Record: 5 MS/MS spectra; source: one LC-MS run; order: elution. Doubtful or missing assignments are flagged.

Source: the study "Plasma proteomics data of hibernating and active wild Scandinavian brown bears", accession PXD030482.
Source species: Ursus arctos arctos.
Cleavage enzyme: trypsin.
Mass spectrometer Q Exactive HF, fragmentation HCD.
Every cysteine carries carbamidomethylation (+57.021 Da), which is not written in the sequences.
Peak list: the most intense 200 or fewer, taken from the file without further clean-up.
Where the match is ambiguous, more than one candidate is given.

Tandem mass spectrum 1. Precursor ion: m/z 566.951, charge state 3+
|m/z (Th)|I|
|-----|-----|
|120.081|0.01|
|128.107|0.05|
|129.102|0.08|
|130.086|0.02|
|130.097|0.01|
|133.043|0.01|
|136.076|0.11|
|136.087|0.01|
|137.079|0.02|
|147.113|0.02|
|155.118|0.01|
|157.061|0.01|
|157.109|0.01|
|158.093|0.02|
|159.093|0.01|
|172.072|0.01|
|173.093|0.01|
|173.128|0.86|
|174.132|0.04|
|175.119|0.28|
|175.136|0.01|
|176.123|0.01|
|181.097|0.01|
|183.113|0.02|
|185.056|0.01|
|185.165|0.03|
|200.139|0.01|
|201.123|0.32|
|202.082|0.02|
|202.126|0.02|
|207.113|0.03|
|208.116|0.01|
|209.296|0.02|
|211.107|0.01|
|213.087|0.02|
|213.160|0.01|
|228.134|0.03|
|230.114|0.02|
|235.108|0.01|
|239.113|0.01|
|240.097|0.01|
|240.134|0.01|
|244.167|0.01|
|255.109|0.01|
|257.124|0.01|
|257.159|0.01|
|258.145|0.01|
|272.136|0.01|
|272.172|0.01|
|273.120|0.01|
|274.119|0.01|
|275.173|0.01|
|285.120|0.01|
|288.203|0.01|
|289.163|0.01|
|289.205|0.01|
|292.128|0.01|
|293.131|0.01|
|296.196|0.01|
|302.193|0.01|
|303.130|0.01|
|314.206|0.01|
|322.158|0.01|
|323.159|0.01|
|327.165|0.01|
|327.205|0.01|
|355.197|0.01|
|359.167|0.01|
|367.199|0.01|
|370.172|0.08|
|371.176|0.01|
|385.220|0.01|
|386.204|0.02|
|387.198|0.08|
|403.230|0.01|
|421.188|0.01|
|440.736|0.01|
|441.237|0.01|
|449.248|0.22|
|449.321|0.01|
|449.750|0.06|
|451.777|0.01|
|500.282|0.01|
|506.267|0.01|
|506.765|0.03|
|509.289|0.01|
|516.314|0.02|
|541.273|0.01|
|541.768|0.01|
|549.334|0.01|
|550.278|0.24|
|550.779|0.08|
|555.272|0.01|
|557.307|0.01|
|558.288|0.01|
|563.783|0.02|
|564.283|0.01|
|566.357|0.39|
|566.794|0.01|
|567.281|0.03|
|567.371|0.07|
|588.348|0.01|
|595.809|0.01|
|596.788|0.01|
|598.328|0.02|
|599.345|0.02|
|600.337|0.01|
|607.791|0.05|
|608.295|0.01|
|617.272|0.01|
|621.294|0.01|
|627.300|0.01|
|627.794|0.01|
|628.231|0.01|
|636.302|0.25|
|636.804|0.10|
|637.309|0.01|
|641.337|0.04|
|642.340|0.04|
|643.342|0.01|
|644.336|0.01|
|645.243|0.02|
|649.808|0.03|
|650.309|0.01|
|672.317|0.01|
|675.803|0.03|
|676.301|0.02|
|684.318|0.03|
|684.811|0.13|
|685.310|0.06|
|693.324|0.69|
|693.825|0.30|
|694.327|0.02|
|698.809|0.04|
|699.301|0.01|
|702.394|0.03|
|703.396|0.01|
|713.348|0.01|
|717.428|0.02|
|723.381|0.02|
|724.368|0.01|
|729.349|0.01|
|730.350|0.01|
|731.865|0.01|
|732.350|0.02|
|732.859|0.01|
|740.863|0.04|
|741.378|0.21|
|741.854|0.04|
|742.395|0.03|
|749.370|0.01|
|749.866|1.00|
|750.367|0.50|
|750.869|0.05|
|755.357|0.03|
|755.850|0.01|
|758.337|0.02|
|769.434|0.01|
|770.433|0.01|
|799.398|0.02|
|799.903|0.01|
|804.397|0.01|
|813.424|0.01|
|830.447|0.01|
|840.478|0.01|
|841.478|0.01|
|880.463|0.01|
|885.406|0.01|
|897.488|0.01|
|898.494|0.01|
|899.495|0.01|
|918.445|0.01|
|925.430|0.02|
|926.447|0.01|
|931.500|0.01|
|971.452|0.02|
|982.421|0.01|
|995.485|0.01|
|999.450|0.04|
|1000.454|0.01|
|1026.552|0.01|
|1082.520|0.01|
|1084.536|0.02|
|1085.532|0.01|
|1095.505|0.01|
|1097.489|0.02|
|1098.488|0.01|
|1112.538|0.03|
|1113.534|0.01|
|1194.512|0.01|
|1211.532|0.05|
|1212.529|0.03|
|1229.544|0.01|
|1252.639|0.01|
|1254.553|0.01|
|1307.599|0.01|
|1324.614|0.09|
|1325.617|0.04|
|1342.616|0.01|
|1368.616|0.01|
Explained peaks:
175.119	y1 +R
387.198	y3 +PD
500.282	y4 +I
557.307	y5 +G
644.336	y6 +S
897.488	y8 +RP
449.248	y8(2+)
506.765	y9(2+) +D
563.783	y10(2+) +N
621.294	y11(2+) +D
649.808	y12(2+) +G
693.324	y13(2+) +S
749.866	y14(2+) +I
799.398	y15(2+) +V
201.123	b2 +TV
314.206	b3 +I
157.109	y1-18
158.093	y1-17
272.136	y2-18
273.120	y2-17
370.172	y3-17
723.381	y7-18
724.368	y7-17
880.463	y8-17
440.736	y8-17(2+)
995.485	y9-17
1368.616	y13-17
684.318	y13-18(2+)
684.811	y13-17(2+)
740.863	y14-18(2+)
183.113	b2-18
296.196	b3-18
555.272	b6-18
173.128	a2
185.165	VI-28 internal
213.087	PD internal
213.160	VI internal
240.134	ISG-18 internal
258.145	ISG internal
355.197	PSGI internal
567.281	PSGIPD internal
174.132	a2 13C
175.136	a2 13C2
176.123	y1 13C
202.126	b2 13C
371.176	y3-17 13C
441.237	y8-17(2+) 13C
449.750	y8(2+) 13C
564.283	y10(2+) 13C
650.309	y12(2+) 13C
685.310	y13-17(2+) 13C
693.825	y13(2+) 13C
694.327	y13(2+) 13C2
750.367	y14(2+) 13C
750.869	y14(2+) 13C2
799.903	y15(2+) 13C
Likeliest peptide: TVISGDNDRPSGIPDR
Estimated confidence: leaning, 75%

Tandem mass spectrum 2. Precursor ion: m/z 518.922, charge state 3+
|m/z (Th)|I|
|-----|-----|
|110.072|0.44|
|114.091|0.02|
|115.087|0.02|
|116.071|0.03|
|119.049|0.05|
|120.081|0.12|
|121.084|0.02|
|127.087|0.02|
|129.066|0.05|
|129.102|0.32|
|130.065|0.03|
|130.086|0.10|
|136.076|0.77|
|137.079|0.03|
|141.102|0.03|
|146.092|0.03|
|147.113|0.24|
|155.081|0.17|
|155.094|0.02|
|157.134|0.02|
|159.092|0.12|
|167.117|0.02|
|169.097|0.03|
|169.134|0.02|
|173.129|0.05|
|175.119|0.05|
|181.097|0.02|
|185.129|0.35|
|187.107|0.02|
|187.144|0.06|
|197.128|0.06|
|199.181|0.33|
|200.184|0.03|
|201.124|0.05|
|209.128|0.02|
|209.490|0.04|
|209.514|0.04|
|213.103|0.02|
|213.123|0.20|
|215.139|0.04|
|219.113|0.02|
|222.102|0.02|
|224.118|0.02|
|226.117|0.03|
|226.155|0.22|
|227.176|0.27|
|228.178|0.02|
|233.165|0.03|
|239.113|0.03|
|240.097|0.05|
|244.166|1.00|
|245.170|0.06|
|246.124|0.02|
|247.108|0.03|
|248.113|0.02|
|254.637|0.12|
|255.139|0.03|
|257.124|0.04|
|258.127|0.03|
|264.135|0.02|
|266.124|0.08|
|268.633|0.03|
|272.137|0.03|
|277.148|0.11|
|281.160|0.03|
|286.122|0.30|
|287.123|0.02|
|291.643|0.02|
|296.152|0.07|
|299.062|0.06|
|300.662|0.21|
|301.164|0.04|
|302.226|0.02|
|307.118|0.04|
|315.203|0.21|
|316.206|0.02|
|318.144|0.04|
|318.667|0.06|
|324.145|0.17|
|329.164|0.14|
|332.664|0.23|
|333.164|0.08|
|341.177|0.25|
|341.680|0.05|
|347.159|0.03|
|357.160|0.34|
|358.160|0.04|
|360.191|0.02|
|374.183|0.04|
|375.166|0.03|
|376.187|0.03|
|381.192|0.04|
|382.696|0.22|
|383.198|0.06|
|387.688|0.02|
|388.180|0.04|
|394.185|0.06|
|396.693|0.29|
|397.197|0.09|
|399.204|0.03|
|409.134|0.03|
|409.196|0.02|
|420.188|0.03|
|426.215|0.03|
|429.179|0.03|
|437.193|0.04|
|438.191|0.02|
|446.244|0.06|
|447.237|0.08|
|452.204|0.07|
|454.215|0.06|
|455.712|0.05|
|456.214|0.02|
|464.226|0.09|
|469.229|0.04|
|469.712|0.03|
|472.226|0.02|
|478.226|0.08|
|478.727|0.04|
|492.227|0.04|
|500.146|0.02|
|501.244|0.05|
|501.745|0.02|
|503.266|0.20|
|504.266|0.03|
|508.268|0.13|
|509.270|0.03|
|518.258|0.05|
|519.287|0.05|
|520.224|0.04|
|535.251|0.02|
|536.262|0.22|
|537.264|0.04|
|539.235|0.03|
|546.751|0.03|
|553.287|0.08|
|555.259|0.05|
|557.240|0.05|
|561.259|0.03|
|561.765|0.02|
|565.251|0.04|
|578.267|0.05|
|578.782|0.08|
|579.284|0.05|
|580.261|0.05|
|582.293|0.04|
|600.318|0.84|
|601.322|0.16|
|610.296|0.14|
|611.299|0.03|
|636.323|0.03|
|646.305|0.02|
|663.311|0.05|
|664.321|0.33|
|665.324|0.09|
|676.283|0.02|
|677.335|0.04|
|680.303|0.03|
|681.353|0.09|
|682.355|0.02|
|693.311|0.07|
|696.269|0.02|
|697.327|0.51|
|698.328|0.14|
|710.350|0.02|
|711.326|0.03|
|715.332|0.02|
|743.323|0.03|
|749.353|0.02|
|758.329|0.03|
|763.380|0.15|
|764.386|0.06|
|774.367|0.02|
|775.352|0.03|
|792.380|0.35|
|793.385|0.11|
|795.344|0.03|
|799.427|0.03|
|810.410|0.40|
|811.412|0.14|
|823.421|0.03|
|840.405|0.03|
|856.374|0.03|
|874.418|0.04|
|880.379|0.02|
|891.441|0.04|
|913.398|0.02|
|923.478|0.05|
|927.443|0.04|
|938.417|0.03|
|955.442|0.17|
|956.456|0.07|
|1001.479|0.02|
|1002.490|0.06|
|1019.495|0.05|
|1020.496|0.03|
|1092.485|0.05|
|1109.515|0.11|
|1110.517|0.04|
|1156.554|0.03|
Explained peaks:
147.113	y1 +K
244.166	y2 +P
315.203	y3 +A
446.244	y4 +M
503.266	y5 +G
600.318	y6 +P
300.662	y6(2+)
763.380	y7 +Y
891.441	y8 +Q
1019.495	y9 +Q
1156.554	y10 +H
578.782	y10(2+)
715.332	y12(2+) +SW
213.123	b2 +(+26)-VS
399.204	b3 +W
536.262	b4 +H
268.633	b4(2+)
664.321	b5 +Q
332.664	b5(2+)
792.380	b6 +Q
396.693	b6(2+)
955.442	b7 +Y
478.226	b7(2+)
1109.515	b9 +PG
555.259	b9(2+)
129.102	y1-18
130.086	y1-17
226.155	y2-18
874.418	y8-17
663.311	y11-17(2+)
381.192	b3-18
646.305	b5-18
774.367	b6-18
775.352	b6-17
387.688	b6-18(2+)
388.180	b6-17(2+)
938.417	b7-17
469.712	b7-17(2+)
1092.485	b9-17
546.751	b9-17(2+)
185.129	a2
508.268	a4
636.323	a5
764.386	a6
927.443	a7
127.087	PG-28 internal
141.102	AP-28 internal
155.081	PG internal
169.097	AP internal
257.124	QQ internal
266.124	HQ internal
286.122	PGM internal
296.152	WH-28 internal
318.144	YPG internal
324.145	WH internal
357.160	PGMA internal
394.185	HQQ internal
420.188	QQY internal
452.204	WHQ internal
454.215	PGMAP internal
539.235	SWHQ internal
580.261	WHQQ internal
110.072	H immonium
136.076	Y immonium
159.092	W immonium
137.079	Y immonium 13C
245.170	y2 13C
287.123	PGM internal 13C
301.164	y6(2+) 13C
316.206	y3 13C
333.164	b5(2+) 13C
358.160	PGMA internal 13C
397.197	b6(2+) 13C
478.727	b7(2+) 13C
504.266	y5 13C
509.270	a4 13C
537.264	b4 13C
579.284	y10(2+) 13C
601.322	y6 13C
665.324	b5 13C
793.385	b6 13C
1020.496	y9 13C
1110.517	b9 13C
Likeliest peptide: (+26)-VSWHQQYPGMAPK
Estimated confidence: leaning, 80%

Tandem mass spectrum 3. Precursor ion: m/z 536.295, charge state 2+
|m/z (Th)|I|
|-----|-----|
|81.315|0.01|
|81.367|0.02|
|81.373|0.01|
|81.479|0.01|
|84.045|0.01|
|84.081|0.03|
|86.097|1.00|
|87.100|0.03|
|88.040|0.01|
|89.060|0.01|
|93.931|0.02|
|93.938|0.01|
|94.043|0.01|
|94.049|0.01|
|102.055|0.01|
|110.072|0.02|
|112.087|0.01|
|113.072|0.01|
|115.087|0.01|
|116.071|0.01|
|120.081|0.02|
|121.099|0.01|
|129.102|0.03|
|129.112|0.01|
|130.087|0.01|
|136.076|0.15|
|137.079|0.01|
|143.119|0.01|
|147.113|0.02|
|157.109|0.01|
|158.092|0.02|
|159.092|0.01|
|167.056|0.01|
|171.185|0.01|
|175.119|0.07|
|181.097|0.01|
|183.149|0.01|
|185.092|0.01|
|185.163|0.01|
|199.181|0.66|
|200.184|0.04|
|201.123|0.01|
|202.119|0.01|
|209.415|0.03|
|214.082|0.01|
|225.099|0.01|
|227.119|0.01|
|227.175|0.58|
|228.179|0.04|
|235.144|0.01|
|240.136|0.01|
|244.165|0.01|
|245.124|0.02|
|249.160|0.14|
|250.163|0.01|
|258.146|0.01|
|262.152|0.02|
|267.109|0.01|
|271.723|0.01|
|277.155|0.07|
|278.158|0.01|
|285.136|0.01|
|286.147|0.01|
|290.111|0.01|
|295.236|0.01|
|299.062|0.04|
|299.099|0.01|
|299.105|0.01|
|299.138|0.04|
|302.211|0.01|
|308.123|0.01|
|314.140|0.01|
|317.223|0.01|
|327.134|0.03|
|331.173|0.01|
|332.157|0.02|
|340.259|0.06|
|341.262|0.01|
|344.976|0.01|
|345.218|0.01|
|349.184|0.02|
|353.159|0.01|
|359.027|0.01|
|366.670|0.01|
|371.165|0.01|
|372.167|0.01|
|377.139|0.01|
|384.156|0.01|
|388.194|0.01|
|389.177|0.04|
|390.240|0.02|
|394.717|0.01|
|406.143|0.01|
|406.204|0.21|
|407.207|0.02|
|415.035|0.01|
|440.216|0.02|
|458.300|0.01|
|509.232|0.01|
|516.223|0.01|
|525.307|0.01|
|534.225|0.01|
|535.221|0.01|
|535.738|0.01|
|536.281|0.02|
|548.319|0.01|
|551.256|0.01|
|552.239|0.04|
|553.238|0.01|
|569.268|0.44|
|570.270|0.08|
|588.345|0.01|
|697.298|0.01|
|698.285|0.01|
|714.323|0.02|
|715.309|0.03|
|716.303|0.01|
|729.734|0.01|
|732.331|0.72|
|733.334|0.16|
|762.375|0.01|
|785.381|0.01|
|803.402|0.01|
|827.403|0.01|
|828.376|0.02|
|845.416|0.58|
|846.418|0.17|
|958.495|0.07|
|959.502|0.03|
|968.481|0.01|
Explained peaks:
175.119	y1 +R
262.152	y2 +S
349.184	y3 +S
406.204	y4 +G
569.268	y5 +Y
285.136	y5(2+)
732.331	y6 +Y
366.670	y6(2+)
845.416	y7 +I
958.495	y8 +L
227.175	b2 +LL
340.259	b3 +I
157.109	y1-18
158.092	y1-17
245.124	y2-17
331.173	y3-18
332.157	y3-17
388.194	y4-18
389.177	y4-17
551.256	y5-18
552.239	y5-17
714.323	y6-18
715.309	y6-17
827.403	y7-18
199.181	a2
249.160	IY-28 internal
277.155	IY internal
299.138	YY-28 internal
308.123	YGS internal
327.134	YY internal
384.156	YYG internal
390.240	LIY internal
440.216	IYY internal
86.097	L/I immonium
112.087	R-17 immonium
129.112	R immonium
136.076	Y immonium
87.100	L/I immonium 13C
137.079	Y immonium 13C
200.184	a2 13C
228.179	b2 13C
250.163	IY-28 internal 13C
278.158	IY internal 13C
341.262	b3 13C
407.207	y4 13C
553.238	y5-17 13C
570.270	y5 13C
733.334	y6 13C
846.418	y7 13C
959.502	y8 13C
Likeliest peptide: LLIYYGSSR
Estimated confidence: leaning, 75%

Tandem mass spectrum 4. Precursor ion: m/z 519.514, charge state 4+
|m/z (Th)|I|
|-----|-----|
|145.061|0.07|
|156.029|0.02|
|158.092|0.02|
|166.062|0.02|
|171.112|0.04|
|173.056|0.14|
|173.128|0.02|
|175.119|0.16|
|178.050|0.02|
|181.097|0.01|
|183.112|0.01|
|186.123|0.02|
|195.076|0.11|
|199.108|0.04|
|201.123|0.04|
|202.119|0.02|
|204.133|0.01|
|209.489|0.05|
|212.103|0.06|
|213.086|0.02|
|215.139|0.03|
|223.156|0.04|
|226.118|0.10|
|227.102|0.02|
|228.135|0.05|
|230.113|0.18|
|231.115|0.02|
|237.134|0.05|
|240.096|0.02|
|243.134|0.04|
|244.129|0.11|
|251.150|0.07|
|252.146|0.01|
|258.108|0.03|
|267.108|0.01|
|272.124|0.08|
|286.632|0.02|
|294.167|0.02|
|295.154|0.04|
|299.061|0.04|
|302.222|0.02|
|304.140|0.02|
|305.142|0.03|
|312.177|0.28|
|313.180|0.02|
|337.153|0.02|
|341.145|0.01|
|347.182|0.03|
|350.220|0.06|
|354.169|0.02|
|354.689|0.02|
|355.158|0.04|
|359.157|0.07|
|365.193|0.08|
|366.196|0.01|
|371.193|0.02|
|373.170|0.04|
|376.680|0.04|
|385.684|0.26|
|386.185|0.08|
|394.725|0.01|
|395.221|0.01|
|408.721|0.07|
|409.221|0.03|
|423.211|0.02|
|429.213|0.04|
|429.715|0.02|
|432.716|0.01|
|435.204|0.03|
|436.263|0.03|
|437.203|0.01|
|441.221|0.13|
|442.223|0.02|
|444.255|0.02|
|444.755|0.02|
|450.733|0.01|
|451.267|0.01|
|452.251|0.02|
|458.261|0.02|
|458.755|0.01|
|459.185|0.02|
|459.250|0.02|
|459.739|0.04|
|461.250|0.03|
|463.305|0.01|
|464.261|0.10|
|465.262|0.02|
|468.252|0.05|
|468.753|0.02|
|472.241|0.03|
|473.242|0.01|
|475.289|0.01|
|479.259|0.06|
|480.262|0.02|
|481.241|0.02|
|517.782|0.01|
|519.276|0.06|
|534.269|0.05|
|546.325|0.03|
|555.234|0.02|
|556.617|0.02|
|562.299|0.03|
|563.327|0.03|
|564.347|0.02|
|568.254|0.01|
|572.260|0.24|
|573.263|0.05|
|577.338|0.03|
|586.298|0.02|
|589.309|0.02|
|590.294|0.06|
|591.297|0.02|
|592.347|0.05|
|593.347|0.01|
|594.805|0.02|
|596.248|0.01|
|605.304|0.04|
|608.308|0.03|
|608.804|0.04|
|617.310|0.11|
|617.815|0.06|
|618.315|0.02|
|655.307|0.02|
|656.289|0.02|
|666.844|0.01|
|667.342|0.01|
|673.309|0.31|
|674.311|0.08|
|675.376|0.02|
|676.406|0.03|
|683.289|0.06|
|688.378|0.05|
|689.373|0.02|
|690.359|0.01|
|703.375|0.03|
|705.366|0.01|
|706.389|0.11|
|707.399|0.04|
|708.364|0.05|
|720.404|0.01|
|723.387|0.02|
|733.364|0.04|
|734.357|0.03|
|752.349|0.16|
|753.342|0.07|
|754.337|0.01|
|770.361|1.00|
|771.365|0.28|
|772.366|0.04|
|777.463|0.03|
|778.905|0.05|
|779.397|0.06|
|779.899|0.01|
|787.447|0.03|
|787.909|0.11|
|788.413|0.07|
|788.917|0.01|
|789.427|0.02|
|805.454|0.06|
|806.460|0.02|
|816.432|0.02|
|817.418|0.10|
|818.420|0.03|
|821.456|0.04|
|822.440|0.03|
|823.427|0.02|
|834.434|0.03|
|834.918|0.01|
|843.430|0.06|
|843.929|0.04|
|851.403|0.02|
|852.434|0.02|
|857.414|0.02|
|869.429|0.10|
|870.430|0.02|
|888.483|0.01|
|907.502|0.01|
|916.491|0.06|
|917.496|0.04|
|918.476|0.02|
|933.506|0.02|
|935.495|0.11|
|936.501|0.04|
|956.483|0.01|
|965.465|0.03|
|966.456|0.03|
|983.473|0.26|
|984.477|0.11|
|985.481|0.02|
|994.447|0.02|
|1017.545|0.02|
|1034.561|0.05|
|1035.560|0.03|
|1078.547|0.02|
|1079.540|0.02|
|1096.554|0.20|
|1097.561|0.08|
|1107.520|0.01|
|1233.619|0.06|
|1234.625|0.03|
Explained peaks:
175.119	y1 +R
312.177	y2 +H
441.221	y3 +E
572.260	y4 +M
286.632	y4(2+)
673.309	y5 +T
770.361	y6 +P
385.684	y6(2+)
869.429	y7 +V
983.473	y8 +N
1096.554	y9 +L
1233.619	y10 +H
617.310	y10(2+)
666.844	y11(2+) +V
723.387	y12(2+) +L
787.909	y13(2+) +E
173.056	b2 +DG
272.124	b3 +V
373.170	b4 +T
158.092	y1-17
294.167	y2-18
295.154	y2-17
423.211	y3-18
555.234	y4-17
752.349	y6-18
376.680	y6-18(2+)
965.465	y8-18
1078.547	y9-18
1079.540	y9-17
608.308	y10-18(2+)
778.905	y13-18(2+)
779.397	y13-17(2+)
843.430	y14-17(2+)
355.158	b4-18
481.241	b9-18(2+)
594.805	b11-18(2+)
145.061	a2
244.129	a3
171.112	PT-28 internal
173.128	VT-28 internal
181.097	PT-18 internal
183.112	VT-18 internal
199.108	PT internal
201.123	VT internal
202.119	TQ-28 internal
212.103	TQ-18 internal
215.139	EL-28 internal
223.156	HL-28 internal
228.135	LN internal
230.113	TQ internal
237.134	VH internal
240.096	QE-18 internal
243.134	EL internal
251.150	HL internal
258.108	QE internal
267.108	EH internal
341.145	TQE-18 internal
350.220	LVH internal
359.157	TQE internal
365.193	HLN internal
371.193	QEL internal
463.305	LVHL internal
464.261	VHLN internal
472.241	TQEL internal
479.259	ELVH internal
596.248	PTMEH internal
231.115	TQ internal 13C
313.180	y2 13C
366.196	HLN internal 13C
386.185	y6(2+) 13C
442.223	y3 13C
465.262	VHLN internal 13C
473.242	TQEL internal 13C
480.262	ELVH internal 13C
573.263	y4 13C
608.804	y10-18(2+) 13C
617.815	y10(2+) 13C
618.315	y10(2+) 13C2
667.342	y11(2+) 13C
674.311	y5 13C
771.365	y6 13C
772.366	y6 13C2
779.899	y13-17(2+) 13C
788.413	y13(2+) 13C
788.917	y13(2+) 13C2
843.929	y14-17(2+) 13C
870.430	y7 13C
984.477	y8 13C
985.481	y8 13C2
1097.561	y9 13C
1234.625	y10 13C
Likeliest peptide: DGVTQELVHLNVPTMEHR
Estimated confidence: leaning, 75%

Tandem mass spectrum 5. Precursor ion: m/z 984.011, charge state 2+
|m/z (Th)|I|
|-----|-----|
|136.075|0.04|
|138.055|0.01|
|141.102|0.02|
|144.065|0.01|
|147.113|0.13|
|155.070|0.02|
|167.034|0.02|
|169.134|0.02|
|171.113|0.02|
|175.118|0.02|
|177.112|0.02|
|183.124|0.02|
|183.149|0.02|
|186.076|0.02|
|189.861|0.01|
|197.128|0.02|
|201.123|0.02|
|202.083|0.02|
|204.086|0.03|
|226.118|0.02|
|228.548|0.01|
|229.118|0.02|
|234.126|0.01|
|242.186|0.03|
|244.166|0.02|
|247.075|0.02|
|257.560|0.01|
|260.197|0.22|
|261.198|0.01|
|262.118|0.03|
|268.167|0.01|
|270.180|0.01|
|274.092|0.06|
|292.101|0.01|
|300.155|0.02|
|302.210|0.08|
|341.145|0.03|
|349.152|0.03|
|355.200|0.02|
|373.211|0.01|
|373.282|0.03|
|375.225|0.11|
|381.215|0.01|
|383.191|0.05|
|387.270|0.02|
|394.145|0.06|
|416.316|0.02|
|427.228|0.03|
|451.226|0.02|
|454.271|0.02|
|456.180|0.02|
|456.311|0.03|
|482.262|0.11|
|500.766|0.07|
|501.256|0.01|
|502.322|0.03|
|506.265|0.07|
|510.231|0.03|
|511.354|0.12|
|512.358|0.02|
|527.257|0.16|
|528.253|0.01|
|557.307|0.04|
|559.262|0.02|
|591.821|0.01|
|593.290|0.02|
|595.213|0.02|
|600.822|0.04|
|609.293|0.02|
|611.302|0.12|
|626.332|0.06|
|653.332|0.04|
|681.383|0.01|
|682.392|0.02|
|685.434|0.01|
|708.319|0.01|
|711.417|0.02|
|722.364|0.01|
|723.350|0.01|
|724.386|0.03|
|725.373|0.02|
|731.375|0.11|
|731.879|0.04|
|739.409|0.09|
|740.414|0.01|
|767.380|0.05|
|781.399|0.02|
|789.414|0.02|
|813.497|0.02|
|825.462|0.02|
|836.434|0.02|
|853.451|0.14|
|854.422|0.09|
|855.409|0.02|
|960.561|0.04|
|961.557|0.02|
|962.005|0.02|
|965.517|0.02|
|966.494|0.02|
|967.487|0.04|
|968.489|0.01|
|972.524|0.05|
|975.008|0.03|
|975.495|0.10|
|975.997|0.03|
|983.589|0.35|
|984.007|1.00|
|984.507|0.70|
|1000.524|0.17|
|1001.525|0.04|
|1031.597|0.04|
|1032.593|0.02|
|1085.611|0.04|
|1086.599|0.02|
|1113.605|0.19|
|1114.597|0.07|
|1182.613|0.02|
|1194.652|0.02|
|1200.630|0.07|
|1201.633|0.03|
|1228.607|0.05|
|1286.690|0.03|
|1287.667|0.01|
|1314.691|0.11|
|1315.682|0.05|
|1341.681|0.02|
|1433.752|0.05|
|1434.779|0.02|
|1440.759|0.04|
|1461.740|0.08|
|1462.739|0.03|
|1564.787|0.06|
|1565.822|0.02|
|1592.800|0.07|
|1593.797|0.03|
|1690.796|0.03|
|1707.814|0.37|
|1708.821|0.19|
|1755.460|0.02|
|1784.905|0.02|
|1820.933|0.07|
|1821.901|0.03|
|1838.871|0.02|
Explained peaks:
147.113	y1 +K
260.197	y2 +L
375.225	y3 +D
506.265	y4 +M
653.332	y5 +F
767.380	y6 +N
854.422	y7 +S
967.487	y8 +L
1228.607	y10 +NF
1341.681	y11 +I
1440.759	y12 +V
1784.905	y16
183.124	b1 +(+26)-R
527.257	b5
626.332	b6 +V
739.409	b7 +I
853.451	b8 +N
427.228	b8(2+)
1000.524	b9 +F
500.766	b9(2+)
1113.605	b10 +L
557.307	b10(2+)
1200.630	b11 +S
600.822	b11(2+)
1314.691	b12 +N
1461.740	b13 +F
731.375	b13(2+)
1592.800	b14 +M
1707.814	b15 +D
1820.933	b16 +L
242.186	y2-18
510.231	b5-17
609.293	b6-17
836.434	b8-17
1182.613	b11-18
591.821	b11-18(2+)
722.364	b13-18(2+)
1690.796	b15-17
711.417	a7
825.462	a8
972.524	a9
1085.611	a10
1286.690	a12
1433.752	a13
1564.787	a14
975.008	parent-18(2+)
975.495	parent-17(2+)
984.007	parent(2+)
201.123	LS internal
202.083	SN internal
229.118	DL internal
234.126	NF-28 internal
247.075	MD internal
262.118	NF internal
349.152	SNF internal
394.145	FMD internal
261.198	y2 13C
731.879	b13(2+) 13C
740.414	b7 13C
968.489	y8 13C
975.997	parent-17(2+) 13C
984.507	parent(2+) 13C
1001.525	b9 13C
1201.633	b11 13C
1462.739	b13 13C
1593.797	b14 13C
1708.821	b15 13C
Likeliest peptide: (+26)-RAGTDVINFLSNFMDLK
Estimated confidence: leaning, 80%